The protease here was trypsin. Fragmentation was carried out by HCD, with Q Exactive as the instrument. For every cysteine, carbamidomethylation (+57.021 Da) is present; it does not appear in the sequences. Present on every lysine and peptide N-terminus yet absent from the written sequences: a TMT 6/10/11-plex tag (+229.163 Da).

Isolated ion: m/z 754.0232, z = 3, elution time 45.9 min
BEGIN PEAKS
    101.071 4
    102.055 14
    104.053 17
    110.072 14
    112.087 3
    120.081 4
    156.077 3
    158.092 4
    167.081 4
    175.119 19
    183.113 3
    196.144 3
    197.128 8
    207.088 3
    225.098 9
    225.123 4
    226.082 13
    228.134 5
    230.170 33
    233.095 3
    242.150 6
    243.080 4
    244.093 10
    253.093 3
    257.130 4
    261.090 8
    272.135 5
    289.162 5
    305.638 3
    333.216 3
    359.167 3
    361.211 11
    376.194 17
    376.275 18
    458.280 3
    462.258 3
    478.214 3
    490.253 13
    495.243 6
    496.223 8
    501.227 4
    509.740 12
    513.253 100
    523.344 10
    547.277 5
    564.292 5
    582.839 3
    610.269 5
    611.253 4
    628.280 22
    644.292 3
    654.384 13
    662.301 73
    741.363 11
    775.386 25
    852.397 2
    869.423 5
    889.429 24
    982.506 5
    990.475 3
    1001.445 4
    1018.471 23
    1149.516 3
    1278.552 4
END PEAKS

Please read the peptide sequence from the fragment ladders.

The precursor at m/z 754.0232, charge 3+, has a neutral mass of 2259.048 Da.

y series (read from the C-terminus; start 19.018, water plus a proton):
y1 175.119: +156.101 = R
y2 289.162: +114.043 = N
y3 376.194: +87.032 = S
y4 513.253: +137.059 = H
y5 628.280: +115.027 = possibly D
y6 741.363: +113.083 = L/I
y7 869.423: +128.060 = Q
y8 982.506: +113.083 = L/I
Spacing between the final y ion and MH+: 1277.55 = a gap, not read here

b ions: N-terminus first, starting mass one proton (1.007):
b1 361.211: +360.204 = M with the terminal +229.16
b2 490.253: +129.042 = E
b3 547.277: +57.024 = G
b4 662.301: +115.024 = D
b5 775.386: +113.085 = L/I
b6 889.429: +114.043 = N
b7 1018.471: +129.042 = E
b8 1149.516: +131.045 = M
b9 1278.552: +129.036 = E

Result: MEGDLNEMELQL<gap 115.027>HSNR, incomplete where a mass is shown. Read L as L or I.

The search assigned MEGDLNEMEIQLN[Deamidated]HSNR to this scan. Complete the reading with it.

The gap of 115.027 is N[Deamidated], calculated 115.027.
Its calculated mass is 2259.046 Da, and the precursor gives 2259.048.

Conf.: near certain
Peak annotations: y4 at 513.253 | b4 at 662.301 | whole tag at 230.170 | b5 at 775.386 | b6 at 889.429 | b7 at 1018.471 | y5 at 628.280 | y1 at 175.119 | immonium M at 104.053 | y3 at 376.194 | immonium E at 102.055 | immonium H at 110.072 | b2 at 490.253 | NE-H2O internal at 226.082 | y6 at 741.363 | b1 at 361.211 | NE internal at 244.093 | HS internal at 225.098 | EM internal at 261.090 | y4-NH3 at 496.223 | y4-H2O at 495.243 | IQ internal at 242.150 | y2 at 289.162 | LN internal at 228.134 | b3 at 547.277 | y7 at 869.423 | y2-NH3 at 272.135 | y5-H2O at 610.269 | y8 at 982.506 | y4 2+ at 257.130 | y1-NH3 at 158.092 | EM-H2O internal at 243.080 | b9 at 1278.552 | immonium Q at 101.071 | b7-NH3 at 1001.445 | y5-NH3 at 611.253 | EM-CO internal at 233.095 | b4-H2O at 644.292 | y5-H2O 2+ at 305.638 | a7 at 990.475 | a1 at 333.216 | HS-H2O internal at 207.088 | a2 at 462.258 | y3-NH3 at 359.167 | N[Deamidated]H internal at 253.093 | b8 at 1149.516 | immonium R-NH3 at 112.087 | y7-NH3 at 852.397